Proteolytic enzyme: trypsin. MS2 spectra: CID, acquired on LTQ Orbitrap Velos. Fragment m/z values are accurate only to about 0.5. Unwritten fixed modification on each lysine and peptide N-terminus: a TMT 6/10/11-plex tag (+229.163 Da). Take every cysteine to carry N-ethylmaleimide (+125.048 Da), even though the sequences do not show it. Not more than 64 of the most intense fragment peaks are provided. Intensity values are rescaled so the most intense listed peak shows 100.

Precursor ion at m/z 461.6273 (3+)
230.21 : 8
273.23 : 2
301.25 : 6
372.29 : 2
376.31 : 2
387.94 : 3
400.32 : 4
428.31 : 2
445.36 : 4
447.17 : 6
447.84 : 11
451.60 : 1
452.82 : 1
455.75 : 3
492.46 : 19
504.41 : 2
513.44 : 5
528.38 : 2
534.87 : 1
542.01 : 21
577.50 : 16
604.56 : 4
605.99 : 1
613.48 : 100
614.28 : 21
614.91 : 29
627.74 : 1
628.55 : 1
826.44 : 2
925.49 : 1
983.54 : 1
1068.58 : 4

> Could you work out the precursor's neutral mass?
1381.860 Da, the result of (m/z minus 1.00728) times 3.

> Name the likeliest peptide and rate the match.
AVGRGLSHK
Certainty: 95%

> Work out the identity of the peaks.
y1+ = 376.31, y2+ = 513.44, y7++ = 492.46, y8++ = 542.01, b1+ = 301.25, b2+ = 400.32, b4+ = 613.48, a1+ = 273.23, precursor-H2O+++ = 455.75, b4+ isotope = 614.28